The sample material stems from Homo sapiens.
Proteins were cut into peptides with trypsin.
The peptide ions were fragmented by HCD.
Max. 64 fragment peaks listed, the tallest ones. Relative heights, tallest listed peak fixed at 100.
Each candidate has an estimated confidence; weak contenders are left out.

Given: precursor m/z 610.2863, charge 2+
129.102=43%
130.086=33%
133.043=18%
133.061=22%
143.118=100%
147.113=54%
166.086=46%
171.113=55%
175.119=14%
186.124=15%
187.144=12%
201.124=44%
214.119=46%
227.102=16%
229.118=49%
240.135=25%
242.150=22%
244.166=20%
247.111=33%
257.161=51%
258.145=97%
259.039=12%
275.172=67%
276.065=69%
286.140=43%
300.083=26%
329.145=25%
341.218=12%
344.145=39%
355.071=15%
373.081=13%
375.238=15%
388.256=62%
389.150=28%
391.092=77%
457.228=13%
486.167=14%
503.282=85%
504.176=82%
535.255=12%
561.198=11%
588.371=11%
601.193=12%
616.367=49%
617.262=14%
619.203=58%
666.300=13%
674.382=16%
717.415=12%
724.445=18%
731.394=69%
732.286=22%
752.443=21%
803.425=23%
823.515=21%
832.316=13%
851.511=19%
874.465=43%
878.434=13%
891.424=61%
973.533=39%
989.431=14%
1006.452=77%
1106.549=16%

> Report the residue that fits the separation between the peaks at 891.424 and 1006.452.
A residue mass of 115.027, that of aspartate (D), matches the observed gap of 115.028.

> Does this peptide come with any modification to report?
Yes, the peptide is modified: carbamylation on the N-terminus and carbamidomethylation on C4.

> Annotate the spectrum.
y1-H2O (129.102); y1-NH3 (130.086); immonium C(cam) (133.043); y1 (147.113); a2 (186.124); b2 (214.119); y2-H2O (257.161); y2-NH3 (258.145); y2 (275.172); b3 (329.145); internal DID (344.145); y3 (388.256); internal LDC[+57.0215] (389.150); internal DC[+57.0215]D (391.092); internal DIDI (457.228); y4 (503.282); internal LDC[+57.0215]D (504.176); y5 (616.367); y6 (731.394); b7 (832.316); y7 (891.424); y8-NH3 (989.431); y8 (1006.452)

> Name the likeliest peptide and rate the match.
#1 [+43.0058]-GLDC[+57.0215]DIDIQK: 0.99

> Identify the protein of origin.
Tyrosine-protein phosphatase non-receptor type 6 (PTPN6, P29350), residues 477 to 486.

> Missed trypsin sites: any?
Count: 0.

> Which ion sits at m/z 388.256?
The peak at m/z 388.256 is the ion y3, which here means the last 3 residues (IQK), charge 1+.